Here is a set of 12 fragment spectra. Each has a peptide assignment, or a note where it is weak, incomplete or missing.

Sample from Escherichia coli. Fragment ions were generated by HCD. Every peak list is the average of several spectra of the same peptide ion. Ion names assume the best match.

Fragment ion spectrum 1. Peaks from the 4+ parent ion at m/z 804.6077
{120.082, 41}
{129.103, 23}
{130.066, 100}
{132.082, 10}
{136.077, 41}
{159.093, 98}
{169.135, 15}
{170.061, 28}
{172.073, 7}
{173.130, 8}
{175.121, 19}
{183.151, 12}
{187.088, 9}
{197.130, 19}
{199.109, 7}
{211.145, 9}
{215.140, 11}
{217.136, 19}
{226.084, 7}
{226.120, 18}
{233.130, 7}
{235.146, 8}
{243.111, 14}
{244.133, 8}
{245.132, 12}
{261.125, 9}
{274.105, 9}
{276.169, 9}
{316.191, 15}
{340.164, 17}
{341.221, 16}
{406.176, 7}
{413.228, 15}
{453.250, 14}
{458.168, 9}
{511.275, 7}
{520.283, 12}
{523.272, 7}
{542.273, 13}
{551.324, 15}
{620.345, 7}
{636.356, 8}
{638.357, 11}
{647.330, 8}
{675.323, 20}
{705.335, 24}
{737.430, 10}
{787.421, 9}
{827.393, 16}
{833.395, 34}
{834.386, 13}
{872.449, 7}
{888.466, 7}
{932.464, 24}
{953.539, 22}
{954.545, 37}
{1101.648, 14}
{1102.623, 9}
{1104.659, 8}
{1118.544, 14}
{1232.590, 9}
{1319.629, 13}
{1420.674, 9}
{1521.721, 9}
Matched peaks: 175.121 is y(1) +R, 276.169 is y(2) +T, 413.228 is y(3) +H, 542.273 is y(4) +E, 705.335 is y(5) +Y, 833.395 is y(6) +Q, 932.464 is y(7) +V, 1118.544 is y(8) +W, 1232.590 is y(9) +N, 1319.629 is y(10) +S, 1420.674 is y(11) +T, 1521.721 is y(12) +T, 243.111 is b(2) +QN, 406.176 is b(3) +Y, 226.084 is b(2)-NH3, 136.077 is immonium Y, 159.093 is immonium W, 834.386 is y(6) 13C
Proposed peptide: QNYSLTWN[Deamidated]GGWDN[Deamidated]GVTTSNWVQYEHTR [almost certain, 98%]

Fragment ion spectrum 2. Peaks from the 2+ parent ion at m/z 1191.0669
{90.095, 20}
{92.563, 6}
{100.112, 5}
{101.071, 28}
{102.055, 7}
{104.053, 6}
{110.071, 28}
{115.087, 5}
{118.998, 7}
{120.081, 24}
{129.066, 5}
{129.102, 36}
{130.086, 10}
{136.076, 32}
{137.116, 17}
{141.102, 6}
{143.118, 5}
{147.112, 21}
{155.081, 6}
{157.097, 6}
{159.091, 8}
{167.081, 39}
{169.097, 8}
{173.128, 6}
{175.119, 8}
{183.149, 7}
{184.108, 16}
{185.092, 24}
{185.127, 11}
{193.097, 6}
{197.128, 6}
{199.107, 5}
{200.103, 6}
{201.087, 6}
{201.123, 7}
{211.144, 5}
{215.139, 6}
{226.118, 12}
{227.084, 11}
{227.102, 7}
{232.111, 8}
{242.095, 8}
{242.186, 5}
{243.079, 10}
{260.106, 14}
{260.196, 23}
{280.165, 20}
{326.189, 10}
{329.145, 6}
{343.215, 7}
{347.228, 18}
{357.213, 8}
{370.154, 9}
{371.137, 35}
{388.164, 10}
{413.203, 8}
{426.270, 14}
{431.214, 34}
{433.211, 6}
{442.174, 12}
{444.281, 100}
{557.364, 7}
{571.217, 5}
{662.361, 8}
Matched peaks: 147.112 is y(1) +K, 260.196 is y(2) +L, 347.228 is y(3) +S, 444.281 is y(4) +P, 557.364 is y(5) +I, 260.106 is b(2) +QM, 388.164 is b(3) +Q, 129.102 is y(1)-H2O, 130.086 is y(1)-NH3, 242.186 is y(2)-H2O, 426.270 is y(4)-H2O, 662.361 is y(12)-H2O^2, 242.095 is b(2)-H2O, 243.079 is b(2)-NH3, 370.154 is b(3)-H2O, 371.137 is b(3)-NH3, 442.174 is b(4)-NH3, 571.217 is b(5)-NH3, 101.071 is a(1), 232.111 is a(2), 157.097 is int PS-CO, 167.081 is int PS-H2O, 173.128 is int SL-CO, 183.149 is int IP-CO, 185.092 is int PS, 200.103 is int QA, 201.087 is int AE, 201.123 is int SL, 211.144 is int IP, 329.145 is int QAE, 102.055 is immonium E, 104.053 is immonium M, 110.071 is immonium H, 120.081 is immonium F
Proposed peptide: QMQAECTFTNHAFDSLIPSLK [highly likely, 90%]

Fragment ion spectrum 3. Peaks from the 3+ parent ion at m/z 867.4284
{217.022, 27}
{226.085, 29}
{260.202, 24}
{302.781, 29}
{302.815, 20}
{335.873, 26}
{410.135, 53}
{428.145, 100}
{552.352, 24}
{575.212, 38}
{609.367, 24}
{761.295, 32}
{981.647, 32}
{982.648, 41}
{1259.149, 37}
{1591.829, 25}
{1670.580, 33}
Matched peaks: 260.202 is y(2) +IK, 981.647 is y(9), 226.085 is b(2) +Q[Gln->pyro-Glu]N, 428.145 is b(4) +SD, 575.212 is b(5) +F, 761.295 is b(6) +W, 410.135 is b(4)-H2O, 609.367 is int PEAVLV
Proposed peptide: Q[Gln->pyro-Glu]NSDFWYFTGFNEPEAVLVLIK [highly likely, 90%]

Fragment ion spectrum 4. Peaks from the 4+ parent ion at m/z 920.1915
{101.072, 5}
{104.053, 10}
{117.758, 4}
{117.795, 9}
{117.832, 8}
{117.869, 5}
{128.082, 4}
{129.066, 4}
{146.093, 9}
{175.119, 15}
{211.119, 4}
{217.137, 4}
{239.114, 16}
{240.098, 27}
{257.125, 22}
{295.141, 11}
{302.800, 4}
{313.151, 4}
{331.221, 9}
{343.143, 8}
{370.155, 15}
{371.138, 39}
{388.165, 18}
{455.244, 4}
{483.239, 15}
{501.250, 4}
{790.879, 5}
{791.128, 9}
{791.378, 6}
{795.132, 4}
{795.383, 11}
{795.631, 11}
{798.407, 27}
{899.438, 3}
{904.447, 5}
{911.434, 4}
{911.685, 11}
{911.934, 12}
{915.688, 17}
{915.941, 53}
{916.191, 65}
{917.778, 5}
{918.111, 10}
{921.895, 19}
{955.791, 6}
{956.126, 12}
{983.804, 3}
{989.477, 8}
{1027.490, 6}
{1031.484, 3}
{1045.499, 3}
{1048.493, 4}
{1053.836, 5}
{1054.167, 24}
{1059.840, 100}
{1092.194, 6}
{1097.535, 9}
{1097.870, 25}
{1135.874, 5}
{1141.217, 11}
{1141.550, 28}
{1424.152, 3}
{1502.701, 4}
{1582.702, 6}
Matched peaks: 175.119 is y(1) +R, 331.221 is y(2) +R, 798.407 is y(13)^2, 904.447 is y(15)^2 +PD, 917.778 is y(24)^3, 955.791 is y(25)^3 +N, 989.477 is y(26)^3 +T, 1027.490 is y(27)^3 +N, 1059.840 is y(28)^3 +P, 1097.535 is y(29)^3 +L, 1141.217 is y(30)^3 +M, 257.125 is b(2) +QQ, 388.165 is b(3) +M, 501.250 is b(4) +L, 239.114 is b(2)-H2O, 240.098 is b(2)-NH3, 370.155 is b(3)-H2O, 371.138 is b(3)-NH3, 483.239 is b(4)-H2O, 795.383 is b(7)-H2O, 1582.702 is b(15)-H2O, 101.072 is a(1), 915.688 is precursor-H2O^4, 915.941 is precursor-NH3^4, 295.141 is int PNT-H2O, 313.151 is int PNT, 104.053 is immonium M, 916.191 is precursor-NH3^4 13C, 918.111 is y(24)^3 13C, 956.126 is y(25)^3 13C, 1097.870 is y(29)^3 13C, 1141.550 is y(30)^3 13C
Proposed peptide: QQMLPNTNGGMLNSNRNPDSSLNQQHMLPERR [highly likely, 90%]

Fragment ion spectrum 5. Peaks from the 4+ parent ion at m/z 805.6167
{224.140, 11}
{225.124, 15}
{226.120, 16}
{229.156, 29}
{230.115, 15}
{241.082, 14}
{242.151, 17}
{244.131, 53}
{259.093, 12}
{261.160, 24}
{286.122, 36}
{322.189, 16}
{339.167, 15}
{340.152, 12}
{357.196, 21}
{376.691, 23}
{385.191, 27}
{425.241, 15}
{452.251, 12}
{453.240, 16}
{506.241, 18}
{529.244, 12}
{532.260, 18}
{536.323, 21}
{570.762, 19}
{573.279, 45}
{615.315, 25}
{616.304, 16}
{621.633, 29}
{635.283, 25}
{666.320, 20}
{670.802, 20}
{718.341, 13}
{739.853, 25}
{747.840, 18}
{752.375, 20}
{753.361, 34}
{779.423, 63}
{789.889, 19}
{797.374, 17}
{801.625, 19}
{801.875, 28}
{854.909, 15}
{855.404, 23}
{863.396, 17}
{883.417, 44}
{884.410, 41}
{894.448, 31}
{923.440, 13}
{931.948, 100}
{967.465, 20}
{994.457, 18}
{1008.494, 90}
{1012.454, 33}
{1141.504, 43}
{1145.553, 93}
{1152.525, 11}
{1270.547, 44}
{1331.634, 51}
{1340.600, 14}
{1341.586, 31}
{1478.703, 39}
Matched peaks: 322.189 is y(2) +FR, 536.323 is y(4) +TI, 779.423 is y(6) +GW, 894.448 is y(7) +D, 1008.494 is y(8) +N, 1145.553 is y(9) +H, 573.279 is y(9)^2, 1331.634 is y(10) +W, 666.320 is y(10)^2, 1478.703 is y(11) +F, 739.853 is y(11)^2, 854.909 is y(13)^2 +MV, 883.417 is y(14)^2 +G, 931.948 is y(15)^2 +P, 621.633 is y(15)^3, 967.465 is y(16)^2 +A, 225.124 is b(2) +Q[Gln->pyro-Glu]L, 340.152 is b(3) +D, 453.240 is b(4) +L, 616.304 is b(5) +Y, 753.361 is b(6) +H, 923.440 is y(15)-NH3^2, 425.241 is a(4), 226.120 is int APG, 241.082 is int EE-H2O, 259.093 is int EE, 261.160 is int IF, 286.122 is int PGM, 385.191 is int PGMV, 529.244 is int DLYH, 532.260 is int PGMVF, 718.341 is int PGMVFW, 855.404 is y(13)^2 13C
Proposed peptide: Q[Gln->pyro-Glu]LDLYHM[Oxidation]QEEAPGMVFWHNDGWTIFR [more likely than not, 80%]; else Q[Gln->pyro-Glu]LDLYHMQEEAPGM[Oxidation]VFWHNDGWTIFR [less likely, 20%]
These differ only in where the modification sits.

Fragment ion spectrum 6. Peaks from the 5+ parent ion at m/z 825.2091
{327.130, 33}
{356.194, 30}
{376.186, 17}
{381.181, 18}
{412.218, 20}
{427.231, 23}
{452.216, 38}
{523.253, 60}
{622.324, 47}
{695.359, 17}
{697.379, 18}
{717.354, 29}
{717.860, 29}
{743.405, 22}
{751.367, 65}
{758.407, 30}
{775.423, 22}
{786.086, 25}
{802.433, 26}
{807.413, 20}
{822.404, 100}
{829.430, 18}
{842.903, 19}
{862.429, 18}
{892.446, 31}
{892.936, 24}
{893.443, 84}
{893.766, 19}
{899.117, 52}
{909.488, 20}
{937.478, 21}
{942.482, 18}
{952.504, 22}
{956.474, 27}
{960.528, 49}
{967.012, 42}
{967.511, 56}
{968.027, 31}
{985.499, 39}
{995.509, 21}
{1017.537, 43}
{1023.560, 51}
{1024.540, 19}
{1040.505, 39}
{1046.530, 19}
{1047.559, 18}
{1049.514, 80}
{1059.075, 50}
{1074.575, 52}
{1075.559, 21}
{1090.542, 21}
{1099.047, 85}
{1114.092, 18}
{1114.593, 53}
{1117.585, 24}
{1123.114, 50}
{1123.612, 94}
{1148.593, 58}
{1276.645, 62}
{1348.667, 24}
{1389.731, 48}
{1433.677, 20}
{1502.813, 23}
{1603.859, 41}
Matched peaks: 1046.530 is y(9), 1117.585 is y(10) +A, 842.903 is y(15)^2, 892.446 is y(16)^2 +V, 985.499 is y(18)^2 +SV, 1049.514 is y(19)^2 +Q, 1099.047 is y(20)^2 +V, 1348.667 is y(25)^2, 412.218 is b(4), 697.379 is b(7) +TLA, 1040.505 is y(19)-H2O^2, 1090.542 is y(20)-NH3^2, 995.509 is b(11)-H2O, 892.936 is y(16)^2 13C
Proposed peptide: PTNVTLASGATWNIPDN[Deamidated]ATVQSVVDDLSHAGQIHFTSTR [more likely than not, 65%]; else PTNVTLASGATWN[Deamidated]IPDNATVQSVVDDLSHAGQIHFTSTR [less likely, 25%]
These differ only in where the modification sits.

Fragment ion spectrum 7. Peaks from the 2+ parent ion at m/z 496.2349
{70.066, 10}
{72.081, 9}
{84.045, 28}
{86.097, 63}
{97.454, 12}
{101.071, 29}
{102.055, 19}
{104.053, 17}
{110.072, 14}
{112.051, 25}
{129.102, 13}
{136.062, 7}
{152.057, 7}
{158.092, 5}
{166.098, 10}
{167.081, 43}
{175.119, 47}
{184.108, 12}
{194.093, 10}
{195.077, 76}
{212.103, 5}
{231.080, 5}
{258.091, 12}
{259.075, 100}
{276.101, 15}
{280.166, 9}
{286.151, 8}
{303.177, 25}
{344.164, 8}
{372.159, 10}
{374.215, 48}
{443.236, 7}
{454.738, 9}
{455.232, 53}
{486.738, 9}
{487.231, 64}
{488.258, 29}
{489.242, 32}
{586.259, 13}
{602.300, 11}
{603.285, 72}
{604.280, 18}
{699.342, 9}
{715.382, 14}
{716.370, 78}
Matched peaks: 175.119 is y(1) +R, 303.177 is y(2) +Q, 374.215 is y(3) +A, 489.242 is y(4) +N[Deamidated], 603.285 is y(5) +N, 716.370 is y(6) +L, 276.101 is b(2) +QM[Oxidation], 158.092 is y(1)-NH3, 286.151 is y(2)-NH3, 586.259 is y(5)-NH3, 699.342 is y(6)-NH3, 212.103 is b(2)-CH4SO, 258.091 is b(2)-H2O, 259.075 is b(2)-NH3, 372.159 is b(3)-NH3, 101.071 is a(1), 487.231 is precursor-H2O^2, 84.045 is immonium Q-NH3, 86.097 is immonium L/I, 104.053 is immonium M, 604.280 is y(5) 13C
Proposed peptide: QM[Oxidation]LNN[Deamidated]AQR [highly likely, 90%]; else QM[Oxidation]LN[Deamidated]NAQR [less likely, 10%]
These differ only in where the modification sits.

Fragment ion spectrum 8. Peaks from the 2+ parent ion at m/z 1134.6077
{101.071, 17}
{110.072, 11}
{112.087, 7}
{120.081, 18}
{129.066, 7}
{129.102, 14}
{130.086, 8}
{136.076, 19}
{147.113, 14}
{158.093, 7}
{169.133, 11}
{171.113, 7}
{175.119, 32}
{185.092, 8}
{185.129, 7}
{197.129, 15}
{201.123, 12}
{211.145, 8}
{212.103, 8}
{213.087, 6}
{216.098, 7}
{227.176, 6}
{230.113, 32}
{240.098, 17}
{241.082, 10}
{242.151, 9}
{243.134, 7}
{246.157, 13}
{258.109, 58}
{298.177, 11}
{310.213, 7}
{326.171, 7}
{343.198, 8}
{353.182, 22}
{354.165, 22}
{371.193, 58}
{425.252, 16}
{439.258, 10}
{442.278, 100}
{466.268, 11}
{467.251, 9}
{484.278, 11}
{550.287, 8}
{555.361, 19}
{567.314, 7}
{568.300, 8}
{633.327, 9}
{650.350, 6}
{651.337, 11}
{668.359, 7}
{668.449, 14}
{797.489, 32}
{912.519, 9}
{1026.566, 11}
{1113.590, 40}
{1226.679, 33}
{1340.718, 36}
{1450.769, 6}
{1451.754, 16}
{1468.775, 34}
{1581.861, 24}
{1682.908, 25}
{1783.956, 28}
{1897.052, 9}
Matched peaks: 175.119 is y(1) +R, 246.157 is y(2) +A, 442.278 is y(4) +PV, 555.361 is y(5) +L, 668.449 is y(6) +L, 797.489 is y(7) +E, 912.519 is y(8) +D, 1026.566 is y(9) +N, 1113.590 is y(10) +S, 1226.679 is y(11) +L, 258.109 is b(2) +QE, 371.193 is b(3) +L, 484.278 is b(4) +L, 158.093 is y(1)-NH3, 425.252 is y(4)-NH3, 1451.754 is y(13)-H2O, 240.098 is b(2)-H2O, 241.082 is b(2)-NH3, 353.182 is b(3)-H2O, 354.165 is b(3)-NH3, 466.268 is b(4)-H2O, 467.251 is b(4)-NH3, 567.314 is b(5)-H2O, 568.300 is b(5)-NH3, 668.359 is b(6)-H2O, 101.071 is a(1), 230.113 is a(2), 343.198 is a(3), 169.133 is int PV-CO, 171.113 is int VA, 197.129 is int PV, 201.123 is int LS, 211.145 is int LP, 227.176 is int LL, 242.151 is int LQ, 243.134 is int EL, 310.213 is int LPV, 112.087 is immonium R-NH3
Proposed peptide: QELLTTLQN[Deamidated]LSNDELLPVAR [almost certain, 98%]

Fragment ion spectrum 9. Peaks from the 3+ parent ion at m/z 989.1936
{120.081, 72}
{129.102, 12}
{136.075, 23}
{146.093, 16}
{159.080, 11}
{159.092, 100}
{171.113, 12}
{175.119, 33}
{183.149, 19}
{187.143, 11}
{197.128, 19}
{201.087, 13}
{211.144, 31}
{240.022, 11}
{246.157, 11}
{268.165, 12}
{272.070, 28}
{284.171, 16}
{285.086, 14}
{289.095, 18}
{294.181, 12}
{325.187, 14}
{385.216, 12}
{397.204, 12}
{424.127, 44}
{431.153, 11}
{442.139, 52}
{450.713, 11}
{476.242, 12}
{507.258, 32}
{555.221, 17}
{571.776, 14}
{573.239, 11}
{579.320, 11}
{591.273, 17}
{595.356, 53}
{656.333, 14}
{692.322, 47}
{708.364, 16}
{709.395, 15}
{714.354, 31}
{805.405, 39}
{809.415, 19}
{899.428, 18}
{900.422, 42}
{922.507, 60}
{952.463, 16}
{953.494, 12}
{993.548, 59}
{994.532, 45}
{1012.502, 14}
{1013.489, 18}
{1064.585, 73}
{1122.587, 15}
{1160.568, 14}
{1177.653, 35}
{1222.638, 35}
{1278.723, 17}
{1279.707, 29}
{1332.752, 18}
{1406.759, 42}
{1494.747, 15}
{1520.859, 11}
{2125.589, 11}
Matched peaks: 284.171 is y(2) +HK, 385.216 is y(3) +T, 595.356 is y(5) +PL, 709.395 is y(6) +N, 922.507 is y(9) +GGV, 993.548 is y(10) +A, 1064.585 is y(11) +A, 1177.653 is y(12) +L, 1278.723 is y(13) +T, 1406.759 is y(15) +GA, 289.095 is b(2) +QC[Carbamidomethyl], 129.102 is y(1)-H2O, 1332.752 is y(14)-NH3, 272.070 is b(2)-NH3, 573.239 is b(5)-NH3, 325.187 is int NPL
Proposed peptide: QC[Carbamidomethyl]STLLN[Deamidated]TIELATLGATLAAGGVNPLTHK [highly likely, 90%]

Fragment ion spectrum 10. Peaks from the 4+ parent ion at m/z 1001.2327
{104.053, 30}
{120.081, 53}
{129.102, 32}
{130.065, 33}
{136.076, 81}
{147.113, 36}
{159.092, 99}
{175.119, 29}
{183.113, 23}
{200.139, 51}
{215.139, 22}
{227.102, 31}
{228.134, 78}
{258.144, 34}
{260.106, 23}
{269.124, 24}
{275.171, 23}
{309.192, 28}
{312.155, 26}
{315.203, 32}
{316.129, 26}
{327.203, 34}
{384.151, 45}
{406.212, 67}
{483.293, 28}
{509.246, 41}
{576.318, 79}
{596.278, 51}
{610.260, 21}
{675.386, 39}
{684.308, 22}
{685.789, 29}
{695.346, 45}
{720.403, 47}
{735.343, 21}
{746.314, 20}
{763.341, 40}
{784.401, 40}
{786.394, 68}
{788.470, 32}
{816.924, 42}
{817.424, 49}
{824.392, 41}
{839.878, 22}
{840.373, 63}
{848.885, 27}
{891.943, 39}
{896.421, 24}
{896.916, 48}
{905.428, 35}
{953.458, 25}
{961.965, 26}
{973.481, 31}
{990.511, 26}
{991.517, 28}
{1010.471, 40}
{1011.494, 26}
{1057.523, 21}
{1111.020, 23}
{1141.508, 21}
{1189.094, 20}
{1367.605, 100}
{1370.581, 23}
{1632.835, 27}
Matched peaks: 147.113 is y(1) +K, 275.171 is y(2) +Q, 406.212 is y(3) +M, 576.318 is y(5) +GI, 675.386 is y(6) +V, 788.470 is y(7) +L, 817.424 is y(15)^2, 228.134 is b(2) +QV, 327.203 is b(3) +V, 848.885 is b(14)^2, 905.428 is b(15)^2 +L, 961.965 is b(16)^2 +L, 129.102 is y(1)-H2O, 258.144 is y(2)-NH3, 309.192 is b(3)-H2O, 839.878 is b(14)-H2O^2, 840.373 is b(14)-NH3^2, 896.421 is b(15)-H2O^2, 896.916 is b(15)-NH3^2, 953.458 is b(16)-NH3^2, 1111.020 is b(18)-NH3^2, 200.139 is a(2), 260.106 is int MQ, 312.155 is int VPD, 316.129 is int WE, 104.053 is immonium M, 136.076 is immonium Y, 159.092 is immonium W
Proposed peptide: QVVPDYEHLHDAYELLWEMPGN[Deamidated]DGYLQLVGIMQK [highly likely, 90%]

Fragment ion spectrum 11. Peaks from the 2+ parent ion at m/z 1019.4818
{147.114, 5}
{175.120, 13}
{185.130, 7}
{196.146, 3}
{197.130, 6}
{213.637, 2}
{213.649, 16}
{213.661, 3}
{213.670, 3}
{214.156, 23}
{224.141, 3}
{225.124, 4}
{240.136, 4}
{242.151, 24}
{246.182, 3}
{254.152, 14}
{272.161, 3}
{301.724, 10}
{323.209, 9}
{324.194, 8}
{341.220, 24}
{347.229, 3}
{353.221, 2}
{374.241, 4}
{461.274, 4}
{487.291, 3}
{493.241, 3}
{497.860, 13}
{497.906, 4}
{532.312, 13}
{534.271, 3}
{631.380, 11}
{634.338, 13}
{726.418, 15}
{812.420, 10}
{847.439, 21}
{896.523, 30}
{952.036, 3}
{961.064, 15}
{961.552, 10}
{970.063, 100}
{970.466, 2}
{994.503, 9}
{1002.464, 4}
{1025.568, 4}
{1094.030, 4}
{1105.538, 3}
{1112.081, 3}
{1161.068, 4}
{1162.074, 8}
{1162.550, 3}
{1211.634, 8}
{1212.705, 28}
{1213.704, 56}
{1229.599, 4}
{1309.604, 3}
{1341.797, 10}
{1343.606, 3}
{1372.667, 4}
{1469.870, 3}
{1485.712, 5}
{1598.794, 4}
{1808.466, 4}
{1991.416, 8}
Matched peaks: 147.114 is y(1) +K, 246.182 is y(2) +V, 347.229 is y(3) +T, 461.274 is y(4) +N, 532.312 is y(5) +A, 631.380 is y(6) +V, 994.503 is y(9) +PS[Phospho]V, 1309.604 is y(12) +GEE, 242.151 is b(2) +QI, 341.220 is b(3) +V, 896.523 is y(9)-H3PO4, 1025.568 is y(10)-H3PO4, 1105.538 is y(10)-H2O, 1211.634 is y(12)-H3PO4, 224.141 is b(2)-H2O, 225.124 is b(2)-NH3, 323.209 is b(3)-H2O, 324.194 is b(3)-NH3, 214.156 is a(2)
Proposed peptide: QIVLN[Deamidated]C[Carbamidomethyl]GEEPS[Phospho]VVANTVK [almost certain, 99%]

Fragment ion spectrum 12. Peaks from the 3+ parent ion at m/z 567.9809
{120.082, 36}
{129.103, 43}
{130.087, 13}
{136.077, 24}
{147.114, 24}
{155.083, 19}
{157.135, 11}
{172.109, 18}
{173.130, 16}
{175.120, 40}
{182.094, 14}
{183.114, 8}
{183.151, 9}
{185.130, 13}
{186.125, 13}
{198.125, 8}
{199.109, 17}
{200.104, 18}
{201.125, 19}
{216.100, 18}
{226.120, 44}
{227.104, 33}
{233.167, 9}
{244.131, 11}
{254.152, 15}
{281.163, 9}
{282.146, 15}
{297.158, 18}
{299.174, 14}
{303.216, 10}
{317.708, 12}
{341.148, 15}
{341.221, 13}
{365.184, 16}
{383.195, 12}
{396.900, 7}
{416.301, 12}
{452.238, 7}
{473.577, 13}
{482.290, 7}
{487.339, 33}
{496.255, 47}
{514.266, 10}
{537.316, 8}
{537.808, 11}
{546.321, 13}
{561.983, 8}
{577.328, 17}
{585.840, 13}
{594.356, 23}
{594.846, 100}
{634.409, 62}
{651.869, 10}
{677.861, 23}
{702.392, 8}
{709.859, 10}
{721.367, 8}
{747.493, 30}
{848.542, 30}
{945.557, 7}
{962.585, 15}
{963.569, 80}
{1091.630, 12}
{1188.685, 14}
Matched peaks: 175.120 is y(1) +R, 303.216 is y(2) +K, 416.301 is y(3) +I, 487.339 is y(4) +A, 634.409 is y(5) +F, 317.708 is y(5)^2, 747.493 is y(6) +L, 848.542 is y(7) +T, 963.569 is y(8) +N[Deamidated], 482.290 is y(8)^2, 1091.630 is y(9) +Q, 546.321 is y(9)^2, 1188.685 is y(10) +P, 594.846 is y(10)^2, 651.869 is y(11)^2 +N, 702.392 is y(12)^2 +T, 200.104 is b(2) +QA, 299.174 is b(3) +V, 514.266 is b(5) +TN, 945.557 is y(8)-H2O, 537.316 is y(9)-H2O^2, 537.808 is y(9)-NH3^2, 585.840 is y(10)-H2O^2, 182.094 is b(2)-H2O, 281.163 is b(3)-H2O, 282.146 is b(3)-NH3, 383.195 is b(4)-NH3, 496.255 is b(5)-H2O, 721.367 is b(7)-H2O, 172.109 is a(2), 561.983 is precursor-H2O^3, 157.135 is int AI-CO, 173.130 is int VT-CO, 183.114 is int VT-H2O, 185.130 is int AI, 198.125 is int PQ-CO, 201.125 is int VT, 216.100 is int TN, 226.120 is int PQ, 341.148 is int PQN[Deamidated], 120.082 is immonium F
Proposed peptide: QAVTNPQN[Deamidated]TLFAIKR [almost certain, 99%]